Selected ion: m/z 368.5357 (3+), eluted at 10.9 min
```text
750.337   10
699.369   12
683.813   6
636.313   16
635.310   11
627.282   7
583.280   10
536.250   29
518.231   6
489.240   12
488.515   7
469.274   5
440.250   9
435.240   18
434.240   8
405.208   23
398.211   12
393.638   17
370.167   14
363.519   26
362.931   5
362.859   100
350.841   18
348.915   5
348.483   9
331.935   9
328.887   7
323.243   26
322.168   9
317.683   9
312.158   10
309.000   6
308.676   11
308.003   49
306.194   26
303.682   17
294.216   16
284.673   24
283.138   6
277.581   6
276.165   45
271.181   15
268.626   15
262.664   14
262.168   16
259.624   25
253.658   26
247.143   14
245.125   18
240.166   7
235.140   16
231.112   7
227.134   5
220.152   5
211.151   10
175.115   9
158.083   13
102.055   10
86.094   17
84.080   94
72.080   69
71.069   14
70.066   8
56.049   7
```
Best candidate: KKPDVMETR [confident, 99%]
Formula: C46H82N14O15S; Theoretical neutral mass: 1102.5805 Da; Precursor error: +4.3 ppm; Share of listed intensity explained: 48%; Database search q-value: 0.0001; Protein: Large ribosomal subunit protein uL3 (rplC, I3R7Q9); Residues: 158-166; Observed mass: 1102.585 Da; Order taken from the database: none
Peak labels: 70.066 immonium P; 72.080 immonium V; 84.080 immonium K-NH3; 102.055 immonium E; 175.115 y1; 235.140 b4(2+); 240.166 b2-NH3; 259.624 y4-H2O(2+); 268.626 y4(2+); 276.165 y2; 283.138 y7(3+); 284.673 b5(2+); 362.859 precursor-NH3(3+); 405.208 y3; 440.250 int(KPDV); 469.274 b4; 518.231 y4-H2O; 536.250 y4; 635.310 y5; 699.369 b6; 750.337 y6

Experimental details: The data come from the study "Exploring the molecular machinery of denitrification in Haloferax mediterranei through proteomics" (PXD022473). The sample analysed here came from Haloferax mediterranei ATCC 33500. The sample: strain: R-4 (ATCC 33500); material: membrane fraction (detergent micelles); genotype: wild type; treatment: anaerobic with 50 mM nitrate (denitrifying); time: 6 days anaerobic incubation; medium: 20% salt water with 0.5% yeast extract; extract: Triton X-100 solubilised membrane proteins; method: reversed-phase peptide LC, positive ESI QTOF, Auto MS/MS. Digestion: trypsin. Fragmentation was carried out by CID.